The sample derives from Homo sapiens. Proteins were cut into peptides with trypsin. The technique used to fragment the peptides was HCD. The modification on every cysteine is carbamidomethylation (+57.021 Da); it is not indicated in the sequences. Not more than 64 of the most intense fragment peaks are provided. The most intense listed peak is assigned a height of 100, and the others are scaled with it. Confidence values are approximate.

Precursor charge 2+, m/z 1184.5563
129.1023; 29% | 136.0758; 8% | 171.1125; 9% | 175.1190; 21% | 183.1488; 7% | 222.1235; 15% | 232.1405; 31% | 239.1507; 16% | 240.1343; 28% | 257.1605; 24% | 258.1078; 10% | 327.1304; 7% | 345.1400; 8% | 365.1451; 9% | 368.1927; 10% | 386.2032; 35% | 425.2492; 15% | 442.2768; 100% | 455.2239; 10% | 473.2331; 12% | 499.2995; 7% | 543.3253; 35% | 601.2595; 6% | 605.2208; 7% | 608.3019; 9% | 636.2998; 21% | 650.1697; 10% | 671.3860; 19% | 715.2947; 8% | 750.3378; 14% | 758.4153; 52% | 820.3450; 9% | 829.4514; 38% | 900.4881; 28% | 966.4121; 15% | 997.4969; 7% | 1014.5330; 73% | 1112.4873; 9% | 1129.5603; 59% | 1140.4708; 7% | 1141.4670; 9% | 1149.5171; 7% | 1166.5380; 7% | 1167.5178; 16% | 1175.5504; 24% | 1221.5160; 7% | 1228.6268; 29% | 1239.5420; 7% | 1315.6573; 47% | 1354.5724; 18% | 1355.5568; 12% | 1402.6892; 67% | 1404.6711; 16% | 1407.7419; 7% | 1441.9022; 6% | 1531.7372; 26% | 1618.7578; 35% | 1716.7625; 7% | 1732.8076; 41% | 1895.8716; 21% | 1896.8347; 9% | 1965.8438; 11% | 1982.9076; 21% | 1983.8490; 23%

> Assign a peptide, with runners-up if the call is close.
KQESYNSESSVDNAASQTPIGR
Assignment confidence: very high, 99%

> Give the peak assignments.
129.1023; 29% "none" | 136.0758; 8% "Y immonium" | 171.1125; 9% "internal IG" | 175.1190; 21% "y1+" | 183.1488; 7% "none" | 222.1235; 15% "none" | 232.1405; 31% "y2+" | 239.1507; 16% "b2-H2O+" | 240.1343; 28% "b2-NH3+" | 257.1605; 24% "b2+" | 258.1078; 10% "internal QE" | 327.1304; 7% "internal QES-H2O" | 345.1400; 8% "internal QES" | 365.1451; 9% "internal SYN" | 368.1927; 10% "b3-H2O+" | 386.2032; 35% "b3+" | 425.2492; 15% "y4-NH3+" | 442.2768; 100% "y4+" | 455.2239; 10% "b4-H2O+" | 473.2331; 12% "b4+" | 499.2995; 7% "none" | 543.3253; 35% "y5+" | 601.2595; 6% "none" | 605.2208; 7% "none" | 608.3019; 9% "a5+" | 636.2998; 21% "b5+" | 650.1697; 10% "none" | 671.3860; 19% "y6+" | 715.2947; 8% "none" | 750.3378; 14% "b6+" | 758.4153; 52% "y7+" | 820.3450; 9% "b7-NH3+" | 829.4514; 38% "y8+" | 900.4881; 28% "y9+" | 966.4121; 15% "b8+" | 997.4969; 7% "y10-NH3+" | 1014.5330; 73% "y10+" | 1112.4873; 9% "a10+" | 1129.5603; 59% "y11+" | 1140.4708; 7% "b10+" | 1141.4670; 9% "b10+ 13C" | 1149.5171; 7% "none" | 1166.5380; 7% "none" | 1167.5178; 16% "none" | 1175.5504; 24% "precursor-H2O++" | 1221.5160; 7% "none" | 1228.6268; 29% "y12+" | 1239.5420; 7% "b11+" | 1315.6573; 47% "y13+" | 1354.5724; 18% "b12+" | 1355.5568; 12% "none" | 1402.6892; 67% "y14+" | 1404.6711; 16% "none" | 1407.7419; 7% "none" | 1441.9022; 6% "none" | 1531.7372; 26% "y15+" | 1618.7578; 35% "y16+" | 1716.7625; 7% "none" | 1732.8076; 41% "y17+" | 1895.8716; 21% "y18+" | 1896.8347; 9% "none" | 1965.8438; 11% "none" | 1982.9076; 21% "y19+" | 1983.8490; 23% "none"

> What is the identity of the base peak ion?
mz=442.2768; ion=y4+; description=the last 4 residues (PIGR), charge 1+

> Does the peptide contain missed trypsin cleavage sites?
Yes: after K1 (1 in all).

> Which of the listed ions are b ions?
b2, b3, b4, b5, b6, b8, b10, b11 and b12.